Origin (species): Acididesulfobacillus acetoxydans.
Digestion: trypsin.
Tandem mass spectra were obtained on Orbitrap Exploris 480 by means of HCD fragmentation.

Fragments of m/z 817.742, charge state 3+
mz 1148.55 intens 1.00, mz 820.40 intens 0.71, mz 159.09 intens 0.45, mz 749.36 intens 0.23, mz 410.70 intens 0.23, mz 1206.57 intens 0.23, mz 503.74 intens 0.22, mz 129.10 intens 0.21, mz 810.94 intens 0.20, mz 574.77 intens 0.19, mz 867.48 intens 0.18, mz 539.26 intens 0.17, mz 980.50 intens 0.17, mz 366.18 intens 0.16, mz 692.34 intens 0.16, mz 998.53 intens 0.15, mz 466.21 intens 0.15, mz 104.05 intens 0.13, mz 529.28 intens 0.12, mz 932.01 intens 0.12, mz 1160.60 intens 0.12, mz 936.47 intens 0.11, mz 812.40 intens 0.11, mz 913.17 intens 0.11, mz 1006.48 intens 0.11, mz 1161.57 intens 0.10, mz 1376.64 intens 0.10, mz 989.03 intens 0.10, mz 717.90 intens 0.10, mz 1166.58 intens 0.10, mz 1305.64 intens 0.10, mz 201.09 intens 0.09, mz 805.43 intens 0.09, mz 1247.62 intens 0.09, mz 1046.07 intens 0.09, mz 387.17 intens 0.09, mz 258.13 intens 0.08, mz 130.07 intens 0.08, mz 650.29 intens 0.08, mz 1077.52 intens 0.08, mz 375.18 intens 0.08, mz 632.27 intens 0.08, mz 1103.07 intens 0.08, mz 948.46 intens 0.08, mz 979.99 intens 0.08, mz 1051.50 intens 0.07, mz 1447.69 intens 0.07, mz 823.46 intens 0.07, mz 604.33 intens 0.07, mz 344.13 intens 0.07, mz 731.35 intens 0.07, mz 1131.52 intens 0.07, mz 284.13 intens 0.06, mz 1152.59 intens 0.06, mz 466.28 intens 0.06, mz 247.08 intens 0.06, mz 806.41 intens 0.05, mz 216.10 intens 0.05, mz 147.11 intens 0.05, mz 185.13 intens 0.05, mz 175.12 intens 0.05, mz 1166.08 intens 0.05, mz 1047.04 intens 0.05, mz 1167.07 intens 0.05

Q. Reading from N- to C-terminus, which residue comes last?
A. Arginine [R].

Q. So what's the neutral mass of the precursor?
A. 2450.204 Da, calculated as (m/z − 1.00728) × 3.

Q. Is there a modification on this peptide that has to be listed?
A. None.

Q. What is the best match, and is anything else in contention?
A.
  MDNNNELWQVRLDKIEMFR 99%

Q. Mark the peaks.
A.
175.12: y1
823.46: y6
604.33: y9 2+
717.90: y11 2+
810.94: y12 2+
867.48: y13 2+
932.01: y14 2+
989.03: y15 2+
1103.07: y17 2+
1160.60: y18 2+
247.08: b2
104.05: imm. M
159.09: imm. W
Probably mixed in: HAAADPSVAWAEVPDMLYGNNPK, 3+, precursor 818.40. Ions: y1 147.11, b5 466.21, y5 529.28, b7 650.29, y6 692.34, b8 749.36, y7 805.43, b9 820.40, y8 936.47, b10 1006.48, b11 1077.52, y10 1148.55, b12 1206.57, y11 1247.62, b13 1305.64, y13 1447.69